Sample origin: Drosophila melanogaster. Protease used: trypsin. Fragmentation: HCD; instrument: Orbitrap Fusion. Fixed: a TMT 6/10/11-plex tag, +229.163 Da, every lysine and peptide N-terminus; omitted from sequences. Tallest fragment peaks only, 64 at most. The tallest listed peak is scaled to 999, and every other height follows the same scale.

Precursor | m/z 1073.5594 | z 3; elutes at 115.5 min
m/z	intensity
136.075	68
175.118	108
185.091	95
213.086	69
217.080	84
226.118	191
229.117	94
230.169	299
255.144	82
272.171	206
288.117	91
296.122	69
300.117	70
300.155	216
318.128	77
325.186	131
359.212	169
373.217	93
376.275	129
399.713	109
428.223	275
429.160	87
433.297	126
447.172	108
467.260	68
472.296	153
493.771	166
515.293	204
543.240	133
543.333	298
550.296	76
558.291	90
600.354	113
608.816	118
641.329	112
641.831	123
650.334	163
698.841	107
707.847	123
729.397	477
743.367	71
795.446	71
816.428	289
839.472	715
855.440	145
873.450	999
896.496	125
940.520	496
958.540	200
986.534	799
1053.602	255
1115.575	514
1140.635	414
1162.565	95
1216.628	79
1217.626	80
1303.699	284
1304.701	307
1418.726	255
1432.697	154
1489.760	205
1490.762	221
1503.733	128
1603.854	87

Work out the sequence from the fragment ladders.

The precursor is at m/z 1073.5594, its charge is 3+, and its neutral mass is 3217.656 Da.

In the y series, reading runs from the C-terminus and begins at water plus a proton (19.018):
y1 175.118: +156.100 = R
y2 272.171: +97.053 = P
y3 373.217: +101.046 = T
y5 515.293: +142.076 = maybe A + A
y? 839.472: +324.179 = a gap (residues unknown)
y? 940.520: +101.048 = T
y? 1053.602: +113.082 = L/I
y? 1140.635: +87.033 = S
y? 1303.699: +163.064 = Y
y? 1418.726: +115.027 = D
y? 1489.760: +71.034 = A
Remainder from the last y ion to MH+: 1728.90 = a gap (residues unknown)

With a proton (1.007) as the starting point, the b ladder from the N-terminus reads:
b1 359.212: +358.205 = E with the terminal +229.16
b2 472.296: +113.084 = L/I
b3 543.333: +71.037 = A
b4 600.354: +57.021 = G
b5 729.397: +129.043 = E
b6 816.428: +87.031 = S
b7 873.450: +57.022 = G
b8 986.534: +113.084 = L/I
b9 1115.575: +129.041 = E
b10 1216.628: +101.053 = T
b12 1432.697: +216.069 = tentatively D + T, or E + S, order unknown
b13 1503.733: +71.036 = A

b 1503.733 plus y 1489.760 differs from the neutral mass plus two protons by 226.18 = maybe L/I + L/I

That gives ELAGESGLET{216.069}A{226.18}ADYSLT{324.179}{142.076}TPR; these steps do not settle the rest. Mass does not tell L from I, so L stands for either.

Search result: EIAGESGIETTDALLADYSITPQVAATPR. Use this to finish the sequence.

The gap of 216.069 is TD, calculated 216.075.
The gap of 226.18 is LL, calculated 226.168.
The gap of 324.179 is PQV, calculated 324.180.
The gap of 142.076 is AA, calculated 142.074.
The peptide's calculated mass is 3217.656 Da.

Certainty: high
Peak assignments: 136.08 = imm. Y; 175.12 = y1; 217.08 = int ES; 226.12 = int PQ; 230.17 = intact tag; 255.14 = y2-NH3; 272.17 = y2; 288.12 = int TDA; 300.12 = int TTD-H2O; 300.16 = int GIE; 318.13 = int TTD; 325.19 = int PQV; 359.21 = b1; 373.22 = y3; 447.17 = int ETTD; 467.26 = int PQVAA; 472.30 = b2; 515.29 = y5; 543.33 = b3; 600.35 = b4; 729.40 = b5; 816.43 = b6; 839.47 = y8; 855.44 = b7-H2O; 873.45 = b7; 940.52 = y9; 958.54 = a8; 986.53 = b8; 1053.60 = y10; 1115.58 = b9; 1140.64 = y11; 1216.63 = b10; 1217.63 = b10 isotope; 1303.70 = y12; 1304.70 = y12 isotope; 1418.73 = y13; 1432.70 = b12; 1489.76 = y14; 1490.76 = y14 isotope; 1503.73 = b13